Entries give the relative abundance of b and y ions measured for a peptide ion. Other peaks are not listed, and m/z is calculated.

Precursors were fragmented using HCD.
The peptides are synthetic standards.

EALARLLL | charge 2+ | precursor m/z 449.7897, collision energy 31
132.102 / 3701 y1
201.087 / 1800 b2
245.186 / 1000 y2
314.171 / 200 b3
349.750 / 300 y6^2
514.371 / 2500 y4
541.309 / 800 b5
585.408 / 9999 y5
654.393 / 1000 b6
698.492 / 8197 y6
767.477 / 600 b7
769.529 / 1400 y7

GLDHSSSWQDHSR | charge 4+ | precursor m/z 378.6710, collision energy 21
171.113 / 400 b2
175.119 / 100 y1
200.109 / 200 y3^2
262.151 / 200 y2
321.651 / 200 y5^2
399.210 / 400 y3
409.515 / 800 y10^3
414.691 / 600 y6^2
447.857 / 9999 y11^3
458.207 / 600 y7^2
485.552 / 800 y12^3
501.723 / 400 y8^2
514.237 / 700 y4
545.239 / 1500 y9^2
642.295 / 500 y5

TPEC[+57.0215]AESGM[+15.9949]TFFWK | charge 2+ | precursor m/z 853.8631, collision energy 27
147.113 / 2037 y1
199.108 / 3332 b2
328.150 / 3518 b3
333.192 / 5371 y2
480.261 / 3703 y3
488.181 / 2778 b4
559.218 / 2407 b5
627.329 / 1666 y4
688.261 / 2964 b6
690.292 / 741 y11^2
728.377 / 1482 y5
754.813 / 185 y12^2
775.293 / 1111 b7
803.339 / 9999 y13^2
875.412 / 555 y6
932.433 / 3147 y7
979.350 / 741 b9
1019.466 / 5556 y8
1080.397 / 741 b10
1148.508 / 4628 y9
1219.545 / 4074 y10
1227.466 / 926 b11
1379.576 / 4074 y11
1508.618 / 2407 y12

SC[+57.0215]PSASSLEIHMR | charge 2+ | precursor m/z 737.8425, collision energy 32
175.119 / 800 y1
248.070 / 3401 b2
306.159 / 700 y2
345.123 / 200 b3
432.155 / 300 b4
443.218 / 1700 y3
486.750 / 300 y8^2
522.269 / 700 y9^2
556.302 / 1700 y4
565.785 / 800 y10^2
614.311 / 8197 y11^2
685.345 / 1899 y5
694.326 / 400 y12^2
798.429 / 1500 y6
885.461 / 2400 y7
972.493 / 5400 y8
1043.530 / 3200 y9
1130.562 / 3000 y10
1169.526 / 200 b11
1227.615 / 9999 y11

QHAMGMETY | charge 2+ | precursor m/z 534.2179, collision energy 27
182.081 / 9999 y1
266.125 / 1200 b2
283.129 / 7099 y2
328.636 / 100 b6^2
337.162 / 1100 b3
393.157 / 600 b7^2
412.171 / 600 y3
443.681 / 400 b8^2
468.202 / 600 b4
525.224 / 1300 b5
656.264 / 2300 b6
785.307 / 3601 b7
886.355 / 1700 b8

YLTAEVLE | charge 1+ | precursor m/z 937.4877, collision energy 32
148.060 / 600 y1
261.145 / 4499 y2
277.155 / 7299 b2
378.202 / 5400 b3
449.239 / 2900 b4
578.282 / 9999 b5
677.350 / 3401 b6
790.435 / 800 b7

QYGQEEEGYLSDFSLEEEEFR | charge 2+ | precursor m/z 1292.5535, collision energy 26
175.119 / 600 y1
292.129 / 400 b2
322.187 / 1600 y2
349.151 / 1600 b3
451.230 / 1200 y3
477.209 / 400 b4
580.273 / 1600 y4
606.252 / 1200 b5
709.315 / 4199 y5
735.294 / 600 b6
838.358 / 4199 y6
864.337 / 1400 b7
921.358 / 400 b8
951.442 / 2400 y7
1038.474 / 4599 y8
1084.422 / 1000 b9
1146.993 / 1600 y19^2
1185.542 / 4199 y9
1197.506 / 1200 b10
1284.538 / 400 b11
1300.569 / 3999 y10
1387.601 / 9999 y11
1500.685 / 7797 y12
1663.749 / 1400 y13
1720.770 / 5000 y14
1849.813 / 2199 y15
1978.855 / 1600 y16

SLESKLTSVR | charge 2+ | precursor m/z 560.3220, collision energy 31
175.119 / 3701 y1
201.123 / 9198 b2
274.187 / 900 y2
330.166 / 2700 b3
352.227 / 1100 y6^2
361.219 / 1600 y3
395.743 / 3798 y7^2
417.198 / 1200 b4
460.264 / 6699 y8^2
462.267 / 5400 y4
516.806 / 3401 y9^2
545.293 / 900 b5
575.351 / 9999 y5
658.377 / 1400 b6
703.446 / 3899 y6
759.425 / 400 b7
790.478 / 9398 y7
919.521 / 9701 y8
945.525 / 400 b9

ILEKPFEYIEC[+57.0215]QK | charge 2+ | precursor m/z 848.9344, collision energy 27
147.113 / 300 y1
227.175 / 2300 b2
275.171 / 300 y2
356.218 / 1500 b3
435.202 / 900 y3
484.313 / 400 b4
564.245 / 900 y4
607.282 / 700 y9^2
631.837 / 200 b10^2
671.329 / 2300 y10^2
677.329 / 500 y5
728.434 / 200 b6
735.850 / 1100 y11^2
792.392 / 1100 y12^2
840.392 / 1400 y6
857.477 / 300 b7
969.435 / 400 y7
1020.540 / 500 b8
1116.503 / 500 y8
1133.624 / 500 b9
1213.556 / 9999 y9
1262.667 / 600 b10
1341.651 / 600 y10
1422.697 / 200 b11
1470.693 / 900 y11
1550.756 / 200 b12

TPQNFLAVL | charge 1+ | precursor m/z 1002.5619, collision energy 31
199.108 / 1500 b2
327.166 / 1200 b3
441.209 / 6098 b4
588.278 / 9999 b5
701.362 / 5800 b6
772.399 / 4599 b7
871.467 / 2700 b8

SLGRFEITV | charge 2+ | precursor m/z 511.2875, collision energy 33
118.086 / 1999 y1
201.123 / 1600 b2
219.134 / 4699 y2
345.682 / 400 b6^2
414.246 / 500 b4
452.748 / 400 b8^2
561.314 / 200 b5
690.357 / 9999 b6
803.441 / 5400 b7
821.452 / 2600 y7
904.489 / 1600 b8

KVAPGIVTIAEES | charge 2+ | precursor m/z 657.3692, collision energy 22
106.050 / 1200 y1
228.171 / 1000 b2
235.092 / 6401 y2
299.208 / 9999 b3
364.135 / 3000 y3
383.745 / 600 b8^2
396.261 / 200 b4
435.172 / 3701 y4
440.287 / 1300 b9^2
453.282 / 200 b5
475.805 / 4099 b10^2
540.327 / 6899 b11^2
548.256 / 900 y5
566.366 / 5297 b6
604.848 / 8598 b12^2
649.304 / 2500 y6
665.434 / 4599 b7
748.372 / 1500 y7
766.482 / 1700 b8
879.566 / 5000 b9
950.603 / 3999 b10
1015.531 / 3798 y10
1079.646 / 6098 b11
1086.568 / 600 y11
1208.688 / 400 b12

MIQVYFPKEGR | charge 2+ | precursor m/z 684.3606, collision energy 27
175.119 / 500 y1
232.140 / 1300 y2
245.132 / 1899 b2
361.183 / 400 y3
373.190 / 7201 b3
448.735 / 100 y7^2
472.259 / 2900 b4
489.278 / 100 y4
498.269 / 500 y8^2
562.298 / 7499 y9^2
586.331 / 5600 y5
618.840 / 1999 y10^2
635.322 / 1000 b5
733.399 / 5497 y6
782.391 / 800 b6
896.462 / 9999 y7
995.531 / 6298 y8
1123.589 / 3401 y9
1136.581 / 700 b9

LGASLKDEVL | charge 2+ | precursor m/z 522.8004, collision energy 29
132.102 / 9101 y1
171.113 / 6098 b2
231.170 / 1500 y2
242.150 / 1700 b3
329.182 / 1000 b4
343.198 / 200 b7^2
407.719 / 1700 b8^2
442.266 / 800 b5
457.253 / 500 b9^2
570.361 / 600 b6
603.335 / 1600 y5
685.388 / 700 b7
716.419 / 1400 y6
803.451 / 2400 y7
814.430 / 9999 b8
874.488 / 2099 y8
913.499 / 7597 b9
931.509 / 4399 y9